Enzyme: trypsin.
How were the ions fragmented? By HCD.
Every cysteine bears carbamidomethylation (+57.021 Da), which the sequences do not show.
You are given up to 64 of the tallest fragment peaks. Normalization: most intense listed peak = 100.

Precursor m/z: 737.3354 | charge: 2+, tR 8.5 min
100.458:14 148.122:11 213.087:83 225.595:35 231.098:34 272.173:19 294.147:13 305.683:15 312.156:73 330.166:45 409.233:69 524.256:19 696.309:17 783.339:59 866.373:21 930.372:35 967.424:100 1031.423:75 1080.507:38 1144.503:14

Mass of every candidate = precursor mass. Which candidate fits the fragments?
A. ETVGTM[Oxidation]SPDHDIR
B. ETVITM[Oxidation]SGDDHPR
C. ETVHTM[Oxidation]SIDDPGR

Selected: B, ETVITM[Oxidation]SGDDHPR. Matched ions (b and y): 3 for A, 10 for B and 3 for C.

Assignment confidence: 99%
Peak annotations: [(213.087, "b2-H2O"), (231.098, "b2"), (272.173, "y2"), (312.156, "b3-H2O"), (330.166, "b3"), (409.233, "y3"), (524.256, "y4"), (696.309, "y6"), (783.339, "y7"), (866.373, "y8-CH4SO"), (930.372, "y8"), (967.424, "y9-CH4SO"), (1031.423, "y9"), (1080.507, "y10-CH4SO"), (1144.503, "y10")]